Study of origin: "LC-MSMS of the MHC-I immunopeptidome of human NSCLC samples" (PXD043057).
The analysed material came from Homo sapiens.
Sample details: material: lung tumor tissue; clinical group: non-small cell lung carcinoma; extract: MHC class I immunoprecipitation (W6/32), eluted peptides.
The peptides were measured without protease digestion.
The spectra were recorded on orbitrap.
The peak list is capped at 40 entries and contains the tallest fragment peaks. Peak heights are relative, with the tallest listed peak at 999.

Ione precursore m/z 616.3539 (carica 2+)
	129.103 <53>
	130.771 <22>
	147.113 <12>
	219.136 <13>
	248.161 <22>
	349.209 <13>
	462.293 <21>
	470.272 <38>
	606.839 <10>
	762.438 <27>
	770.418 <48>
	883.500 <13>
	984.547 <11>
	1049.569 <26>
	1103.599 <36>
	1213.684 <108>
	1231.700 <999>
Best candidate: RVVDGKDLTTK 0.90
Modified residues: none
Molecular formula: C52H94N16O18
Monoisotopic mass: 1230.6932 Da
Error: +0.0 ppm
Backbone bonds with an ion: 5 of 10
Protein match: Fanconi anemia group D2 protein (FANCD2, Q9BXW9)
Residues the ladder does not order: R1-D4, G5-D7
Fragment matches:
- precursor, 1231.70
- y1-H2O, 129.10
- b7, 770.42
- b4, 470.27
- y7, 762.44
- y2, 248.16
- y4, 462.29
- b8, 883.50
- y3, 349.21
- y1, 147.11
- b9, 984.55